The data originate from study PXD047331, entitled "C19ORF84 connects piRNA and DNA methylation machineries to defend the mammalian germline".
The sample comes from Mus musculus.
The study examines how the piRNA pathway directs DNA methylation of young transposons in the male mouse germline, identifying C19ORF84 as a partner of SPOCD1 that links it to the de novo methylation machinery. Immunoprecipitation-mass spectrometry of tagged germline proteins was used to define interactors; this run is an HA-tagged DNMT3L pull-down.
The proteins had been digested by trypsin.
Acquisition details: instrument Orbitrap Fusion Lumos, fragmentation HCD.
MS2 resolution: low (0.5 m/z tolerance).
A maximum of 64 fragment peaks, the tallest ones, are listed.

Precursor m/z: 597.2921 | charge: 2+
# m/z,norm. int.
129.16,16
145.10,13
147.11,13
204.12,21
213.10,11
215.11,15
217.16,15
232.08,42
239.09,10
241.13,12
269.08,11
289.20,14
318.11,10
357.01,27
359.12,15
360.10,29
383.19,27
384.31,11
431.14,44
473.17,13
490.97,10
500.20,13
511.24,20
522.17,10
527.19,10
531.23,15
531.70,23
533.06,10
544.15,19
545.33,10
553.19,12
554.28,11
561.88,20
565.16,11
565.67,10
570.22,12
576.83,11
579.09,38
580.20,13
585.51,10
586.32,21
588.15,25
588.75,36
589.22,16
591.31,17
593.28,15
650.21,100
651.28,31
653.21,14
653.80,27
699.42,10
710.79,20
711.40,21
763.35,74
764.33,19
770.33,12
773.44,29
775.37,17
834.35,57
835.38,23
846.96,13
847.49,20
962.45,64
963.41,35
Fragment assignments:
  522.17 y4
  593.28 y5 +A
  650.21 y6 +G
  763.35 y7 +L
  834.35 y8 +A
  962.45 y9 +Q
  561.88 y10²⁺ +C[Carbamidomethyl]
  232.08 b2 +AC[Carbamidomethyl]
  360.10 b3 +Q
  431.14 b4 +A
  544.15 b5 +L
  527.19 b5-NH3
  204.12 a2
  588.15 precursor-H2O²⁺
  651.28 y6 iso1
  764.33 y7 iso1
  835.38 y8 iso1
  963.41 y9 iso1
ID: AC[Carbamidomethyl]QALGAM[Oxidation]LSR
Reliability: 0.99
Mods: carbamidomethylation on C2 and oxidation on M8
Molecular formula: C47H84N16O16S2
Calculated monoisotopic mass: 1192.5693 Da
Error: +0.3 ppm
Matched intensity: 47%
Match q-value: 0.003
Observed mass: 1192.570 Da